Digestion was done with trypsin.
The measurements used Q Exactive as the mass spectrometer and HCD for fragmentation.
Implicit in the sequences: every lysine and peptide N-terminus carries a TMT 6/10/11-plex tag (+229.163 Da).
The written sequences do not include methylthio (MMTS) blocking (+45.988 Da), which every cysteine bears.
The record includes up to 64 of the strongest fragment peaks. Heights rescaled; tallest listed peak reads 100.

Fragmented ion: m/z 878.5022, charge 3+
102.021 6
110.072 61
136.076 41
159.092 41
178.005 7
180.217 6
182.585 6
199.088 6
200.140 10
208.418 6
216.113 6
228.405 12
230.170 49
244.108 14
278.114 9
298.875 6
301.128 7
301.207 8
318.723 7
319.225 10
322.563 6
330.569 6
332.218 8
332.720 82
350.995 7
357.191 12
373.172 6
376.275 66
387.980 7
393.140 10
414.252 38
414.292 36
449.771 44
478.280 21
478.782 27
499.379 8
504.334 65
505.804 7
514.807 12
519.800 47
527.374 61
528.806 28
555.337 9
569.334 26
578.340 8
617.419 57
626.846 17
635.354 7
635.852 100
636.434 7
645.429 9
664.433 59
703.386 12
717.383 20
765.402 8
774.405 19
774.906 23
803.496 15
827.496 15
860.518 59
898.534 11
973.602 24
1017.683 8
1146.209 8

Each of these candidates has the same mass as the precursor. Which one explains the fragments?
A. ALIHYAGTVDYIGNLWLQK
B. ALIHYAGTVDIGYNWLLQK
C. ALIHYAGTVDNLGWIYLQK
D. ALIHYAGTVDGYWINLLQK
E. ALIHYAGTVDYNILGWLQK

Choice E, ALIHYAGTVDYNILGWLQK.

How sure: almost certain
Interpreted peaks: imm H 110.07, imm Y 136.08, imm W 159.09, internal-GW-CO 216.11, whole tag 230.17, internal-GW 244.11, internal-YN 278.11, internal-HY 301.13, b_1 301.21, b_4++ 332.72, internal-LGW 357.19, internal-GTVD 373.17, y_1 376.28, internal-DYN 393.14, b_5++ 414.25, b_2 414.29, b_6++ 449.77, b_7++ 478.28, a_3 499.38, y_2 504.33, b_8-H2O++ 519.80, b_3 527.37, b_8++ 528.81, b_9-H2O++ 569.33, b_9++ 578.34, y_3 617.42, b_10-H2O++ 626.85, b_10++ 635.85, a_4 636.43, b_4 664.43, b_11++ 717.38, b_12-H2O++ 765.40, b_12++ 774.41, b_12++ iso1 774.91, y_4 803.50, b_5 827.50, y_5 860.52, b_6 898.53, y_6 973.60